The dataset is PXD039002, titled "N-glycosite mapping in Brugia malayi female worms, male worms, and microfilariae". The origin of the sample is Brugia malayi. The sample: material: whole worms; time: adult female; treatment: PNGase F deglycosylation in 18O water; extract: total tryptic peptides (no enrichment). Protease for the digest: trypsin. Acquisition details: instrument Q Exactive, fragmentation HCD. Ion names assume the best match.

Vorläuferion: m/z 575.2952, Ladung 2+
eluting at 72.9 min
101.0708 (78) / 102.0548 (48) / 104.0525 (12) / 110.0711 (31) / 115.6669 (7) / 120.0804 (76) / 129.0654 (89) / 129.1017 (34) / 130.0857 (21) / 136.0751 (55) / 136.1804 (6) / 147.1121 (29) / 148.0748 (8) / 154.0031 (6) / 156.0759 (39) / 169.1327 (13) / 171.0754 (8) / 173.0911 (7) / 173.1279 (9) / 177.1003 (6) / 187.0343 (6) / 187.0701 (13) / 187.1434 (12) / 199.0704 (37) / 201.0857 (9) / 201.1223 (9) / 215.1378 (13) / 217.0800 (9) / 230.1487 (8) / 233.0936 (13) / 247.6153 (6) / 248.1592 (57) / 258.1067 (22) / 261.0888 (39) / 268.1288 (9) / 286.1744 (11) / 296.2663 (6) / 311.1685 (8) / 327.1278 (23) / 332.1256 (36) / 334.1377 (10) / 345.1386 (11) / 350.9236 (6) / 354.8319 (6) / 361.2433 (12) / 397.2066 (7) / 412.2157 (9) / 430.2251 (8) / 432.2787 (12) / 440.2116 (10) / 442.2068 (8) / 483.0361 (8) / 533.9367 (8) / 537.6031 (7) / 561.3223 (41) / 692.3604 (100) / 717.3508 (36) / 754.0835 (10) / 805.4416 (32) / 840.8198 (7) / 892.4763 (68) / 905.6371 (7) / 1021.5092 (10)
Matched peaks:
147.1121  y1 +K
248.1592  y2 +T
361.2433  y3 +I
432.2787  y4 +A
561.3223  y5 +E
692.3604  y6 +M
805.4416  y7 +I
892.4763  y8 +S
1021.5092  y9 +E
129.0654  b2 +GA
258.1067  b3 +E
345.1386  b4 +S
129.1017  y1-H2O
130.0857  y1-NH3
230.1487  y2-H2O
327.1278  b4-H2O
440.2116  b5-H2O
101.0708  a2
173.0911  internal-AE-CO
173.1279  internal-SI-CO
187.1434  internal-IT-CO
199.0704  internal-ES-H2O
201.0857  internal-AE
201.1223  internal-SI
215.1378  internal-IT
217.0800  internal-ES
233.0936  internal-ME-CO
261.0888  internal-ME
286.1744  internal-AIT
332.1256  internal-MEA
102.0548  immonium E
104.0525  immonium M
Matches:
- GAESIMEAITK [99%]
Modified residues: none
Molecular formula: C48H84N12O18S
Calculated monoisotopic mass: 1148.5747 Da
Precursor error: +1.0 ppm
Intensity explained: 68%
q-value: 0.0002
Protein match: Bm4310 (Bm4310, A0A0H5RZR5)
Protein positions: 144-154